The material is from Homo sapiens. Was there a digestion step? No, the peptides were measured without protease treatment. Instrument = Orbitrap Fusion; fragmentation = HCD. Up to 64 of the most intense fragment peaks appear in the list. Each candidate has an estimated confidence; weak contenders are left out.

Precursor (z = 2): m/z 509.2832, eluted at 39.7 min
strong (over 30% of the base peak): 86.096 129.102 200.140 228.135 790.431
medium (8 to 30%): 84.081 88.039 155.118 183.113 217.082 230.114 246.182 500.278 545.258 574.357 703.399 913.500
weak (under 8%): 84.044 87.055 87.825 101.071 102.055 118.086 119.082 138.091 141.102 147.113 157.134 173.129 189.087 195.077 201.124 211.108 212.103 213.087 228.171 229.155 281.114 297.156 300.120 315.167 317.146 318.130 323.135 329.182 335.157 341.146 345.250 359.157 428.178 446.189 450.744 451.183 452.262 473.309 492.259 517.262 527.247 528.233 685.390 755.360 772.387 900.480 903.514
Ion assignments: y1 118.086; y2 246.182; y3 345.250; y4 473.309; y5 574.357; y6 703.399; y7 790.431; y8 903.514; y8^2 452.262; b2 228.135; b3 315.167; b5 545.258; b7 772.387; b8 900.480; b8^2 450.744; y2-H2O 228.171; y2-NH3 229.155; y6-H2O 685.390; b2-NH3 211.108; b3-H2O 297.156; b5-H2O 527.247; b5-NH3 528.233; b7-NH3 755.360; a1 87.055; a2 200.140; a5 517.262; p-H2O^2 500.278; int(LS-CO) 173.129; int(LS-H2O) 183.113; int(SE-CO) 189.087; int(LS) 201.124; int(TQ-H2O) 212.103; int(SE) 217.082; int(TQ) 230.114; int(SET-H2O) 300.120; int(SET) 318.130; int(TQV) 329.182; int(ETQ-H2O) 341.146; int(ETQ) 359.157; int(SETQ) 446.189; immonium E-H2O 84.044; immonium K-NH3 84.081; immonium L/I 86.096; immonium Q 101.071; immonium E 102.055
Best match: NLSETQVKV
Match probability: 99%
Modified residues: none
Chemical formula: C43H76N12O16
Calculated monoisotopic mass: 1016.5502 Da
Error: +1.6 ppm
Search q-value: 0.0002
Order not shown by the fragments: none